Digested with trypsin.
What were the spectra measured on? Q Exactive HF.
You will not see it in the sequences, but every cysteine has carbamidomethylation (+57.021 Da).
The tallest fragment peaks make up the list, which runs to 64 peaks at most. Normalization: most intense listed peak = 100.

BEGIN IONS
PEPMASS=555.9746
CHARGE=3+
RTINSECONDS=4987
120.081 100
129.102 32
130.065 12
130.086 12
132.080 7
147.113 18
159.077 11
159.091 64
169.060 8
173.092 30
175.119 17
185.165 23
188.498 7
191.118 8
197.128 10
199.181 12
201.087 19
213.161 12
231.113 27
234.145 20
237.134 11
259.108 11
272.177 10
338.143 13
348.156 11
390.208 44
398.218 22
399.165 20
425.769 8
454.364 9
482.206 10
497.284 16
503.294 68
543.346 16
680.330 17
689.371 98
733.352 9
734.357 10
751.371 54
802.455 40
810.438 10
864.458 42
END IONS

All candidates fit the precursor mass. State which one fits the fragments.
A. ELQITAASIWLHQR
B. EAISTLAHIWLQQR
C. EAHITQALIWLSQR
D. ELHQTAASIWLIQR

Final answer: C, EAHITQALIWLSQR.

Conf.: high
Identified fragments:
689.371  y(5)
503.294  y(4)
159.091  imm(W)
751.371  b(7)
390.208  y(3)
864.458  b(8)
802.455  y(6)
173.092  a(2)
201.087  b(2)
175.119  y(1)
680.330  b(6)
338.143  b(3)
734.357  b(7)-NH3
733.352  b(7)-H2O